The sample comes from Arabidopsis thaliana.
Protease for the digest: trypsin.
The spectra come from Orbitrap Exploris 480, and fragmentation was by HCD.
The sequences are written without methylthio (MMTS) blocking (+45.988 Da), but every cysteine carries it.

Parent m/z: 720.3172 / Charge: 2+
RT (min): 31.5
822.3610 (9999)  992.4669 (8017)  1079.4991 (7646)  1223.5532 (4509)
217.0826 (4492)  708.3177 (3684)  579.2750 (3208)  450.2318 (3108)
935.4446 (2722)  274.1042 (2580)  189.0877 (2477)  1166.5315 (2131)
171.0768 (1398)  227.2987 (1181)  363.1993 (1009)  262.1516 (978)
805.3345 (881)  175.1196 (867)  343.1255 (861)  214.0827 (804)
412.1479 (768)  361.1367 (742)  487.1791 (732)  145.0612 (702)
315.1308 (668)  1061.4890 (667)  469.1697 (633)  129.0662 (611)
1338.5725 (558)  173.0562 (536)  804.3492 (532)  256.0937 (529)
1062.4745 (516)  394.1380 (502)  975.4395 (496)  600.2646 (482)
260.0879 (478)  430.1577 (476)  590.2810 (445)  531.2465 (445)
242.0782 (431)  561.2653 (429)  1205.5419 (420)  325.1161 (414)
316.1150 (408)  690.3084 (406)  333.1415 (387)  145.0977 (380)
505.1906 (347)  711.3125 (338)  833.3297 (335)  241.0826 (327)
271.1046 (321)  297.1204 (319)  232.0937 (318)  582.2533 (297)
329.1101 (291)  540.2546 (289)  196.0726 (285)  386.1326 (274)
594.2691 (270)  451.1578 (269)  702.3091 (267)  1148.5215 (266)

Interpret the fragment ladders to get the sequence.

For the precursor at m/z 720.3172 in charge state 2+, the neutral mass is 1438.620 Da.

Start at 19.018 (water plus a proton) and follow the y series from the C-terminus:
y1 175.1196: +156.1018 = R
y2 262.1516: +87.0320 = S
y3 363.1993: +101.0477 = T
y4 450.2318: +87.0325 = S
y5 579.2750: +129.0432 = E
y6 708.3177: +129.0427 = E
y7 822.3610: +114.0433 = N
y8 935.4446: +113.0836 = L/I
y9 992.4669: +57.0223 = G
y10 1079.4991: +87.0322 = S
y11 1166.5315: +87.0324 = S
y12 1223.5532: +57.0217 = G
y13 1338.5725: +115.0193 = D
The last y ion falls 101.05 short of MH+, which corresponds to T

Starting from a proton (1.007), the b series reads from the N-terminus:
b2 217.0826: +216.0753 = a gap, perhaps D + T, or E + S
b3 274.1042: +57.0216 = G
b4 361.1367: +87.0325 = S
b6 505.1906: +144.0539 = a gap, perhaps G + S

This spectrum was matched to TDGSSGLNEESTSR, which has a computed mass of 1438.617 Da. The ladders do not distinguish L from I.

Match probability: 0.99
Fragment assignments: y1 = 175.1196, y2 = 262.1516, y3 = 363.1993, y4 = 450.2318, y5 = 579.2750, y6 = 708.3177, y7 = 822.3610, y8 = 935.4446, y9 = 992.4669, y10 = 1079.4991, y10^2+ = 540.2546, y11 = 1166.5315, y12 = 1223.5532, y13 = 1338.5725, b2 = 217.0826, b3 = 274.1042, b4 = 361.1367, b6 = 505.1906, y5-H2O = 561.2653, y6-H2O = 690.3084, y7-H2O = 804.3492, y7-NH3 = 805.3345, y9-NH3 = 975.4395, y10-H2O = 1061.4890, y10-NH3 = 1062.4745, y10-H2O^2+ = 531.2465, y11-H2O = 1148.5215, y12-H2O = 1205.5419, b3-H2O = 256.0937, b4-H2O = 343.1255, b5-H2O = 430.1577, b6-H2O = 487.1791, b7-H2O = 600.2646, a2 = 189.0877, a4 = 333.1415, p-H2O^2+ = 711.3125, int GS = 145.0612, int DG = 173.0562, int GSS-H2O = 214.0827, int GSS = 232.0937, int DGS-H2O = 242.0782, int DGS = 260.0879